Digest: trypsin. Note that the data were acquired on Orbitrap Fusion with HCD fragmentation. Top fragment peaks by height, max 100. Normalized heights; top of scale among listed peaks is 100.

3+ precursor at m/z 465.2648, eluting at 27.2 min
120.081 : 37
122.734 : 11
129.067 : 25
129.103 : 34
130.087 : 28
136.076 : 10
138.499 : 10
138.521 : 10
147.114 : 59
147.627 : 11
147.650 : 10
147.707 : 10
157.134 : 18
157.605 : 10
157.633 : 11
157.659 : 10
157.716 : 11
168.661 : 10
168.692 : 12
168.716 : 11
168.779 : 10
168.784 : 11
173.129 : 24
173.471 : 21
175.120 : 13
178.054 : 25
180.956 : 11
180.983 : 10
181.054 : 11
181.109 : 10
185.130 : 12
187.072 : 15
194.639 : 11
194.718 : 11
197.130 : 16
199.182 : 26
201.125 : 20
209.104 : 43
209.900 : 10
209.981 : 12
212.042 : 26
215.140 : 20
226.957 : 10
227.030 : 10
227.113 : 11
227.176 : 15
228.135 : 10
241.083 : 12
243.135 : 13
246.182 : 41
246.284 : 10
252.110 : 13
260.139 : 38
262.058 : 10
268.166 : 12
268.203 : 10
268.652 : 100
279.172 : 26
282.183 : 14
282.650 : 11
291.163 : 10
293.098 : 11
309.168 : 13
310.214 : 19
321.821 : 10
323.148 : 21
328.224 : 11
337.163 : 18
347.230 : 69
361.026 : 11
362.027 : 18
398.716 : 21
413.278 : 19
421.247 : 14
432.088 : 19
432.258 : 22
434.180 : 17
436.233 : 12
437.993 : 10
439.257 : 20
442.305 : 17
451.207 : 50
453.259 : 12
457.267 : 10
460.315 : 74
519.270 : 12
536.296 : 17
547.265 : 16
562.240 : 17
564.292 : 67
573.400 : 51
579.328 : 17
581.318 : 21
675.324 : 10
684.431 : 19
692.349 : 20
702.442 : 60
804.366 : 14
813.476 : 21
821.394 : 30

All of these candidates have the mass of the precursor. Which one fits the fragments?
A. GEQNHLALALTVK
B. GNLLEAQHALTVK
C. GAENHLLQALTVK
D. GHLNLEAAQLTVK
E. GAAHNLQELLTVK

Final answer: E, GAAHNLQELLTVK. Compare the matched b and y ions: 5 for A, 4 for B, 5 for C, 4 for D and 13 for E.

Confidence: 0.99
Identified fragments: y4 at 460.32; y3 at 347.23; b6 at 564.29; y6 at 702.44; y1 at 147.11; y5 at 573.40; b5 at 451.21; y2 at 246.18; y1-H2O at 129.10; b8 at 821.39; y1-NH3 at 130.09; b2 at 129.07; int. AHN at 323.15; y7-NH3 at 813.48; b7 at 692.35; int. LLT-H2O at 310.21; y6-H2O at 684.43; b4 at 337.16; a6 at 536.30; b5-NH3 at 434.18; y4-H2O at 442.31; b6-NH3 at 547.27; b8-NH3 at 804.37; a4 at 309.17; int. AHNL at 436.23; int. LLT at 328.22; b6 2+ at 282.65; int. ELLT at 457.27; b7-NH3 at 675.32